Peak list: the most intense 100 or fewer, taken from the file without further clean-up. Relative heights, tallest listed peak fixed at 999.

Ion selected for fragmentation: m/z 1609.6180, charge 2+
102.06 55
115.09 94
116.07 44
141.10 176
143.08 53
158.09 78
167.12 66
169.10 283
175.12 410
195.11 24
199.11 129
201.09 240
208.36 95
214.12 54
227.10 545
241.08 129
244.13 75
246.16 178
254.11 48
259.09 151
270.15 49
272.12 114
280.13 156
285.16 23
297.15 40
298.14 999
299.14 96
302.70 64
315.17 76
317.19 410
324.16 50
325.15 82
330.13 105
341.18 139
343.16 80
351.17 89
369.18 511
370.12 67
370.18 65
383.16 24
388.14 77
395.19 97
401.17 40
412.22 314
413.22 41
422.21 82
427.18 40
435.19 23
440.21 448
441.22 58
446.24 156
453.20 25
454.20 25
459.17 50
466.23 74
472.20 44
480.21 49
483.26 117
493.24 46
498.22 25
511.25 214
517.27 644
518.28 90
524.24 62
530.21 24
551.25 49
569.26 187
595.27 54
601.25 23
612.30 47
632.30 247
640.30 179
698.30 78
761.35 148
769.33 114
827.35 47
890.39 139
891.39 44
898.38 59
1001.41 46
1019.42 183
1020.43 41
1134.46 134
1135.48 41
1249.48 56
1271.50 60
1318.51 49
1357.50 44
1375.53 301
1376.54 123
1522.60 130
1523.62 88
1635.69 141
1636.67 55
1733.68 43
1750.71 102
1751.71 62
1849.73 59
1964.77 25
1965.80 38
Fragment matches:
| m/z | ion |
|---|---|
| 175.12 | y1+ +R |
| 246.16 | y2+ +A |
| 317.19 | y3+ +A |
| 446.24 | y4+ +E |
| 517.27 | y5+ +A |
| 632.30 | y6+ +D |
| 761.35 | y7+ +E |
| 890.39 | y8+ +E |
| 1019.42 | y9+ +E |
| 1134.46 | y10+ +D |
| 1249.48 | y11+ +D |
| 169.10 | b2+ +AP |
| 298.14 | b3+ +E |
| 369.18 | b4+ +A |
| 440.21 | b5+ +A |
| 511.25 | b6+ +A |
| 640.30 | b7+ +E |
| 769.33 | b8+ +E |
| 898.38 | b9+ +E |
| 1271.50 | b12+ +EED |
| 158.09 | y1-NH3+ |
| 1001.41 | y9-H2O+ |
| 1318.51 | y12-H3PO4+ |
| 1375.53 | y13-H3PO4+ |
| 1522.60 | y14-H3PO4+ |
| 1635.69 | y15-H3PO4+ |
| 1750.71 | y16-H3PO4+ |
| 280.13 | b3-H2O+ |
| 351.17 | b4-H2O+ |
| 422.21 | b5-H2O+ |
| 493.24 | b6-H2O+ |
| 141.10 | a2+ |
| 270.15 | a3+ |
| 341.18 | a4+ |
| 412.22 | a5+ |
| 483.26 | a6+ |
| 612.30 | a7+ |
| 115.09 | internal AA-CO |
| 143.08 | internal AA |
| 199.11 | internal PE-CO |
| 201.09 | internal EA |
| 214.12 | internal AAA |
| 227.10 | internal PE |
| 241.08 | internal EE-H2O |
| 254.11 | internal EAA-H2O |
| 259.09 | internal EE |
| 272.12 | internal EAA |
| 330.13 | internal AEE |
| 343.16 | internal EAAA |
| 370.12 | internal EEE-H2O |
| 388.14 | internal EEE |
| 401.17 | internal AAEE |
| 459.17 | internal AEEE |
| 569.26 | internal PEAAAE |
| 102.06 | immonium E |
| 299.14 | b3+ M+1 |
| 370.18 | b4+ M+1 |
| 413.22 | a5+ M+1 |
| 441.22 | b5+ M+1 |
| 518.28 | y5+ M+1 |
| 891.39 | y8+ M+1 |
| 1020.43 | y9+ M+1 |
| 1376.54 | y13-H3PO4+ M+1 |
| 1751.71 | y16-H3PO4+ M+1 |
Interpretation: APEAAAEEEEEDVDLFGS[Phospho]DDEEEDAEAAR
ID confidence: 0.99
Modified residues: phosphorylation on S18; Elemental formula: C127H189N32O64P; Theoretical neutral mass: 3217.2256 Da; Explained intensity: 85%; Bonds covered: 20 of 28; Stretches of unproven order: A1-P2, E10-D12, V13-S18

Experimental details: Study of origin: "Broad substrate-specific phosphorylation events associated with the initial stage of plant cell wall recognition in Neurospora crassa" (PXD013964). Origin (species): Neurospora crassa. The sample: strain: FGSC 2489; genotype: wild type; medium: Vogel's salts, pre-grown on 2% sucrose; treatment: D-galacturonic acid + L-rhamnose; dose: 1 mM each; time: 2 minute; extract: IMAC phosphopeptide enrichment. Proteolysis was carried out with trypsin. Mass spectrometer used: Q Exactive.